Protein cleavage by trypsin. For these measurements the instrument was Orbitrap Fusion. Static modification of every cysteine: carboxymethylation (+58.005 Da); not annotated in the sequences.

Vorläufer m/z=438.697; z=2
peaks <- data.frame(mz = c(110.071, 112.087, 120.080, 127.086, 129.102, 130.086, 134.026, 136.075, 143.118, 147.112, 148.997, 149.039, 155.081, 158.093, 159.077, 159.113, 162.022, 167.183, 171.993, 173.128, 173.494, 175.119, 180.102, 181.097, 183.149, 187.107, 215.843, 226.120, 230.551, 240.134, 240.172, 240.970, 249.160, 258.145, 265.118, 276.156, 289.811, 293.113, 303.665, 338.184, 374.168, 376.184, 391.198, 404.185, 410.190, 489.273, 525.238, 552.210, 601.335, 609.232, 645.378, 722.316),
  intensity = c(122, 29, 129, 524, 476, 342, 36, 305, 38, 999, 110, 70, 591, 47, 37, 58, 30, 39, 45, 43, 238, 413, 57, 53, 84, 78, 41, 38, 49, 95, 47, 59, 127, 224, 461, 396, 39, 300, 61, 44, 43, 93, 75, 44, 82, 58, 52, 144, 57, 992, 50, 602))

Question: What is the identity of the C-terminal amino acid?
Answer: Arginine [R].

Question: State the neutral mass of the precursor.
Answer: The value is 875.379 Da, the product of (m/z − 1.00728) and 2.

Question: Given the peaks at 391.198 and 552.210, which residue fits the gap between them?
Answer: The gap is 161.012, which matches cysteine (C) with carboxymethylation, residue mass 161.015.

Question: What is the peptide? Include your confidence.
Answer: GPLGCSER
Assignment confidence: 99%

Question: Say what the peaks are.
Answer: y5 = 609.23 | y6 = 722.32 | b2 = 155.08 | a2 = 127.09 | y1 = 175.12 | y4 = 552.21 | y7++ = 410.19 | y3 = 391.20 | y1-NH3 = 158.09 | a3 = 240.17 | y3-NH3 = 374.17 | R-NH3 immonium = 112.09

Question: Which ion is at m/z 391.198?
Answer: m/z 391.198 is identified as y3, representing the last 3 residues (SER), charge 1+.